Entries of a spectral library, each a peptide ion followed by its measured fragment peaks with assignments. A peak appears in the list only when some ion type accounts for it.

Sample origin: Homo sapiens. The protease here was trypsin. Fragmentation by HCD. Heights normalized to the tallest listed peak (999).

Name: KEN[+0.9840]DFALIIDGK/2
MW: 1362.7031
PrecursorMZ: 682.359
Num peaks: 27
120.081 166 immonium F
129.102 999 y1-H2O
130.086 226 y1-NH3
147.113 541 y1
186.124 138 y2-H2O
204.135 696 y2
240.135 236 b2-H2O
258.145 134 b2
301.152 98 y3-H2O
319.162 617 y3
334.139 106 int. DFA
373.171 152 b3
378.130 118 int. N[+0.9840]DF
432.245 409 y4
449.167 232 int. N[+0.9840]DFA
488.198 109 b4
545.330 217 y5
658.416 177 y6
706.306 204 b6
819.389 422 b7
876.523 104 y8
904.483 96 a8
932.476 293 b8
991.542 122 y9
1106.572 244 y10
1160.590 103 b10
1235.621 136 y11
Assignment confidence: 0.99

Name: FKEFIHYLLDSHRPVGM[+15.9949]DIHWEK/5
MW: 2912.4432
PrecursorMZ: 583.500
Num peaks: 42
110.073 360 immonium H
120.082 611 immonium F
129.104 999 y1-H2O
130.088 114 y1-NH3
136.077 256 immonium Y
147.114 159 y1
159.093 132 immonium W
249.162 129 int. YL-CO
251.152 92 int. IH
276.176 155 b2
277.157 73 int. YL
300.153 149 y4++
356.696 375 y5++
401.720 155 b6++
405.218 78 b3
462.238 289 y3
483.254 102 b7++
527.264 77 int. EFIH
536.603 207 y13+++
570.703 145 precursor-CH4SO^5
570.903 304 precursor-CH4SO^5 M+1
571.102 179 precursor-CH4SO^5 M+2
571.299 123 precursor-CH4SO^5 M+3
580.100 73 precursor-NH3^5
580.301 127 precursor-NH3^5 M+1
580.497 74 precursor-NH3^5 M+2
599.300 325 y4
612.641 133 y15+++
650.334 160 y16+++
653.853 75 b10++
665.370 92 b5
692.355 153 y11++
692.856 182 y11++ M+1
704.690 181 y17+++
712.383 83 y5
734.707 114 b18+++
735.038 175 b18+++ M+1
750.375 109 y18+++
802.430 113 b6
804.404 142 y13++
861.912 176 y14++
918.454 150 y15++
Assignment confidence: 0.99

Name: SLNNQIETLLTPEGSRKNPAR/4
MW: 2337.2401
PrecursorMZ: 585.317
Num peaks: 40
102.056 71 immonium E
173.128 604 a2
175.119 326 y1
187.144 127 int. TL-CO
199.108 66 int. TP
201.123 154 b2
215.139 102 int. TL
229.093 69 int. NN
243.108 60 int. NQ
343.208 63 y3
357.150 109 int. NNQ
371.203 160 y10+++
429.208 46 b4
443.254 292 y8++
499.263 39 y9-NH3++
507.776 195 y9++
540.238 62 b5-NH3
547.298 59 y10-H2O++
547.790 176 y10-NH3++
556.302 999 y10++
598.316 61 y11-NH3++
606.825 470 y11++
653.328 63 b6-NH3
654.364 75 y12-H2O++
654.860 87 y12-NH3++
655.350 41 int. PEGSRK
663.367 475 y12++
711.395 53 y13-NH3++
719.908 166 y13++
761.924 48 y14-NH3++
770.435 195 y14++
825.946 71 y15-H2O++
826.450 106 y15-H2O++ M+1
834.954 137 y15++
868.475 69 y8-NH3
882.427 63 b8-H2O
883.416 57 b8-NH3
891.499 49 y16++
997.523 47 y9-NH3
1094.564 81 y10-NH3
Assignment confidence: 0.99

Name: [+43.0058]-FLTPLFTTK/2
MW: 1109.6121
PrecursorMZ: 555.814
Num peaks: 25
84.081 89 immonium K-NH3
86.097 492 immonium L/I
120.081 874 immonium F
129.102 113 y1-H2O
147.112 153 y1
163.086 945 a1
183.149 122 int. PL-CO
191.081 999 b1
211.144 255 int. PL
233.164 247 int. LF-CO
248.158 88 y2
261.159 152 int. LF
304.165 228 b2
312.189 37 int. LTP
331.197 24 y3-H2O
349.208 190 y3
353.709 100 y6++
358.212 53 int. PLF
459.256 83 int. TPLF
478.266 34 y4-H2O
496.276 235 y4
609.356 109 y5
688.391 40 y6-H2O
706.410 411 y6
807.453 149 y7
Assignment confidence: 0.99